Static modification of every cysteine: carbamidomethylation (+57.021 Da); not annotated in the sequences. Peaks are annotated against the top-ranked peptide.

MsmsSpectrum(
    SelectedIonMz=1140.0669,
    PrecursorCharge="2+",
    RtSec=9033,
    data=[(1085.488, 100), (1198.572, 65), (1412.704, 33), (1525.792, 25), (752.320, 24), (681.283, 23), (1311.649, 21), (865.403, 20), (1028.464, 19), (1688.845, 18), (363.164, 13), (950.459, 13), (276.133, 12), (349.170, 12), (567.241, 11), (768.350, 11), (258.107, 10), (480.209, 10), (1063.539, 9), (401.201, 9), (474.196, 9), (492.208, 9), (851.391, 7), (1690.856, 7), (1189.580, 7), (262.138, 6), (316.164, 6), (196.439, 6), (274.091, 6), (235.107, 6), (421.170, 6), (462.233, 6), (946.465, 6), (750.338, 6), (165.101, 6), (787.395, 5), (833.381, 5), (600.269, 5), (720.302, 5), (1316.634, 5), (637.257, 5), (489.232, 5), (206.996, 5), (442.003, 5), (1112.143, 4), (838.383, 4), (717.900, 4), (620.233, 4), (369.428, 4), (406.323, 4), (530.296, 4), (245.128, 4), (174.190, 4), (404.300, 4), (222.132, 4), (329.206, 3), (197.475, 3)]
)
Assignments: 262.138 [y2+ +DK] | 349.170 [y3+ +S] | 480.209 [y4+ +M] | 567.241 [y5+ +S] | 681.283 [y6+ +N] | 752.320 [y7+ +A] | 865.403 [y8+ +L] | 1028.464 [y9+ +Y] | 1085.488 [y10+ +G] | 1198.572 [y11+ +I] | 1311.649 [y12+ +L] | 1412.704 [y13+ +T] | 1525.792 [y14+ +L] | 1688.845 [y15+ +Y] | 462.233 [b4+] | 316.164 [b3-H2O+] | 950.459 [b8-H2O+] | 1063.539 [b9-H2O+] | 235.107 [internal SF] | 258.107 [internal QE] | 276.133 [internal FQ] | 363.164 [internal SFQ] | 421.170 [internal QEY] | 492.208 [internal SFQE]
Call: VSFQEYLTLIGYLANSMSDK
How sure: confident, 99%
Other contenders: none
Backbone bonds with an ion: 15 of 19
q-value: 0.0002
Protein: Protein S100-A16-like (si:ch211-105c13.3, A0A671XBP9)
Protein's organism: Sparus aurata
Neutral mass: 2278.119 Da

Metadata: Organism(s): Sparus aurata. Experimental condition: material: skin mucus; treatment: hypoxia. Enzyme: trypsin. The instrument in this experiment was Q Exactive.